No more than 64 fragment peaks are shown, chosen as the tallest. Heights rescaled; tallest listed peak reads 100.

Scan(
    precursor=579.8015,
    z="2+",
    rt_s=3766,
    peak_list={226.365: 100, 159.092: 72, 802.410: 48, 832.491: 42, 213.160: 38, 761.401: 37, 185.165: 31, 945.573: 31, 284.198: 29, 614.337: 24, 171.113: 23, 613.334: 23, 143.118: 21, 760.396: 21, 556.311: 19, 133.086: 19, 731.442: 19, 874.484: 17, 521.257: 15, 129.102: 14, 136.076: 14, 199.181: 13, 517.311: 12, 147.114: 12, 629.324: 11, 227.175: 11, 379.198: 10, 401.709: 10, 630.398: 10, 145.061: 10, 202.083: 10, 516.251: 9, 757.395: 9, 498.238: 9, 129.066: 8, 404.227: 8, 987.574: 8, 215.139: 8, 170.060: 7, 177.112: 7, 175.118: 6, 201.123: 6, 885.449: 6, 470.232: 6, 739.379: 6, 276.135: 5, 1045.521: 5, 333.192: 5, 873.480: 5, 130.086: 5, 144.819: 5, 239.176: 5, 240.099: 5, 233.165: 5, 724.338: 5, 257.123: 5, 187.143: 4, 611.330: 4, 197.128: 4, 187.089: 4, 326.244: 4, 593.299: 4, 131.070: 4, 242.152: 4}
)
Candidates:
#1 LGWPVDSAWK (prob. 99%)
Modified residues: none | Chemical formula: C56H79N13O14 | Monoisotopic mass: 1157.5869 Da | Precursor mass error: +1.3 ppm | Backbone bonds with an ion: 6 of 9 | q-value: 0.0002 | Protein match: Protein FAM83E (FAM83E, Q2M2I3) | Location: 114-123 | Organism: Homo sapiens | Stretches of unproven order: P4-S7
Labelled peaks:
129.10 → y1-H2O+
130.09 → y1-NH3+
143.12 → a2+
147.11 → y1+
159.09 → Imm-W
171.11 → b2+
333.19 → y2+
401.71 → y7++
404.23 → y3+
498.24 → int WPVD
802.41 → y7+
1045.52 → y9+
Probable second peptide in the scan: GILLFGPPGTGK/2 at m/z 578.84, with b3+ 284.20, y6+ 556.31, y7+ 613.33, y8+ 760.40, y9+ 873.48

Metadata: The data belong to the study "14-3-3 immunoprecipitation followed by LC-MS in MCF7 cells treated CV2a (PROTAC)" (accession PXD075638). Biological source: Homo sapiens. Recorded for this sample: strain: MCF7; material: cells; extract: pan-14-3-3 immunoprecipitation. Proteins were digested with trypsin. Instrument used: Orbitrap Exploris 480. Fragmentation used: HCD.